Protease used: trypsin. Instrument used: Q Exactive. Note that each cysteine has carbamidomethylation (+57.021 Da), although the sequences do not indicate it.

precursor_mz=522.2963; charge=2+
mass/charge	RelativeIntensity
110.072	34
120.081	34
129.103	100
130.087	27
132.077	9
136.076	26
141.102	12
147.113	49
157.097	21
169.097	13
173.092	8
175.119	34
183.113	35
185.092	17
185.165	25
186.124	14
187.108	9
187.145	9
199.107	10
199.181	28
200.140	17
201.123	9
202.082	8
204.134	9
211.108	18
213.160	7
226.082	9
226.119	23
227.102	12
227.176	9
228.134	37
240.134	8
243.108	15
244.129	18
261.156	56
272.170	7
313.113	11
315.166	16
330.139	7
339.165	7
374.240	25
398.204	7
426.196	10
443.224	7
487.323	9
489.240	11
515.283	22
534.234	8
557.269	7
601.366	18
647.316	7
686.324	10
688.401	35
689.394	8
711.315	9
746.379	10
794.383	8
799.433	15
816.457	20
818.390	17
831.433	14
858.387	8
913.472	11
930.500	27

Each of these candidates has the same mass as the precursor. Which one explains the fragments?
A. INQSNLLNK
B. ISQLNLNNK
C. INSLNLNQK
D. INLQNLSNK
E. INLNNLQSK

A, that is, INQSNLLNK. A count of matched b and y ions gives 11 for A, 4 for B, 5 for C, 5 for D and 4 for E.

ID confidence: 99%
Fragment ions: 147.113 y1 | 261.156 y2 | 374.240 y3 | 487.323 y4 | 601.366 y5 | 688.401 y6 | 816.457 y7 | 930.500 y8 | 228.134 b2 | 443.224 b4 | 557.269 b5 | 129.103 y1-H2O | 130.087 y1-NH3 | 244.129 y2-NH3 | 799.433 y7-NH3 | 913.472 y8-NH3 | 211.108 b2-NH3 | 339.165 b3-NH3 | 426.196 b4-NH3 | 200.140 a2 | 315.166 int. SNL | 330.139 int. NQS